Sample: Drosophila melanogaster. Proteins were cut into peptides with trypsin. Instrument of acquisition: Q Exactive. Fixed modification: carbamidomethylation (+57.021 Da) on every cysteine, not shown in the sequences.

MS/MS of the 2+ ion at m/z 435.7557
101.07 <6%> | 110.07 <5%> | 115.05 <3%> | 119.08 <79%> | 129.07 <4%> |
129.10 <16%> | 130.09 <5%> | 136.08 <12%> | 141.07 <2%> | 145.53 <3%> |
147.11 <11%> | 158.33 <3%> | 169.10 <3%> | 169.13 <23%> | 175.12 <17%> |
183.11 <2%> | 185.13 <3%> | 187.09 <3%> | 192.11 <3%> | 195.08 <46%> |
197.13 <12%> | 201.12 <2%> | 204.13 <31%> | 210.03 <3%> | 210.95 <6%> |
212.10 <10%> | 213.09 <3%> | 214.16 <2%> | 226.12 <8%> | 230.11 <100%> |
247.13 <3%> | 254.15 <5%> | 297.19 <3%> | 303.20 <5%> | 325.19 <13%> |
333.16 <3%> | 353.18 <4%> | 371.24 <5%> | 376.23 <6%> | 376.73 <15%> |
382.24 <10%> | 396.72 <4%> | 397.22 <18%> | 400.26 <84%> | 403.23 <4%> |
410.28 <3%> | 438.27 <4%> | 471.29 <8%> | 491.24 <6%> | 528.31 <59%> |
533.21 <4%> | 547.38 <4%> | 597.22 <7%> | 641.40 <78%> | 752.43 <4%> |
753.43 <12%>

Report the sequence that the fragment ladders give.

Taking the precursor at m/z 435.7557 with its charge of 2+, we get a neutral mass of 869.497 Da.

The y ladder begins at 19.018 (water plus a proton) and is read from the C-terminus:
y1 147.11: +128.09 = K
y2 204.13: +57.02 = G
y3 303.20: +99.07 = V
y4 400.26: +97.06 = P
y5 471.29: +71.03 = A
y6 528.31: +57.02 = G
y7 641.40: +113.09 = L/I
The last y ion falls 229.10 short of MH+, which corresponds to possibly Q + T (order not shown)

Result: {229.10}LGAPVGK, incomplete where a mass is shown. Mass does not tell L from I, so L stands for either.

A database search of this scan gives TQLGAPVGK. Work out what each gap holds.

- TQ: calculated 229.106, observed 229.10
The peptide's calculated mass is 869.497 Da.

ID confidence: 0.99
Fragment ions:
imm. Q	101.07
internal-GA	129.07
y1-18	129.10
y1-17	130.09
y1	147.11
internal-AP	169.10
internal-PV-28	169.13
internal-PV	197.13
y2	204.13
b2-18	212.10
b2-17	213.09
internal-GAP	226.12
b2	230.11
internal-PVG	254.15
y3	303.20
b3-18	325.19
y4-18	382.24
y4	400.26
y5	471.29
y6	528.31
y7	641.40
y8-17	752.43